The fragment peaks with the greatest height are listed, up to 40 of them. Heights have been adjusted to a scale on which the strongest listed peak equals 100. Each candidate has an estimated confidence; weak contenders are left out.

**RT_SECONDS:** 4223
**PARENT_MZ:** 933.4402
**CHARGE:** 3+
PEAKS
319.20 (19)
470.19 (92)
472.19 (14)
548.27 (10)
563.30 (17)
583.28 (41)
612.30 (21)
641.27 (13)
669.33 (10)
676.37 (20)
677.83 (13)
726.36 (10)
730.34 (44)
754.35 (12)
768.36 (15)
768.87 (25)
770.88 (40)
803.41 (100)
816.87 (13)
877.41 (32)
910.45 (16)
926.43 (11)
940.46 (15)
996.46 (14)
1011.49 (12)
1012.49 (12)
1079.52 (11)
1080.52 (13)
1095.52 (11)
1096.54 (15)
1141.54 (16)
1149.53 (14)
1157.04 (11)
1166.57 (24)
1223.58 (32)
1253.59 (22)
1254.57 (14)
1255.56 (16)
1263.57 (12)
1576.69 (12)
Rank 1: HTGPGILSM[+15.9949]ANAGPNTNGSQFFIC[+47.9847]TAK [highly likely, 90%]
Precursor error: +6.7 ppm
Matched intensity: 53%
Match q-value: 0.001
Protein: Peptidyl-prolyl cis-trans isomerase A (PPIA, P62937)
Residues: 92-118
Organism: Homo sapiens
Order taken from the database: H1-I6, S8-M9, A10-N11, P14-T16, G18-Q20, T25-K27
Explained peaks:
y3	319.20
y4	470.19
y5	583.28
y6	730.34
y7	877.41
y10	1149.53
y11	1263.57
y15^2+	816.87
b6	563.30
b7	676.37
b9	910.45
b11	1095.52
b11^2+	548.27
b12	1166.57
b13	1223.58
b13^2+	612.30
b16^2+	768.36
b16^2+ isotope	768.87

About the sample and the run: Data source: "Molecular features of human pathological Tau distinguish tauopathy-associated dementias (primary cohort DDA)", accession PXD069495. The sample under study is from Homo sapiens. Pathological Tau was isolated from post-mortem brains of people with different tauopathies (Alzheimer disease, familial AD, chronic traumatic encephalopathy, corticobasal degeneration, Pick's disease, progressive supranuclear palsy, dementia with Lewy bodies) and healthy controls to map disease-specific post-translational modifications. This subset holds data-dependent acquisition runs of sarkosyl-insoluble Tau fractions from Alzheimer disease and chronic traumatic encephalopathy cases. Experimental condition: material: cerebral cortex; clinical group: chronic traumatic encephalopathy; extract: sarkosyl-insoluble fraction. Digestion: trypsin. MS/MS acquired on timsTOF Pro.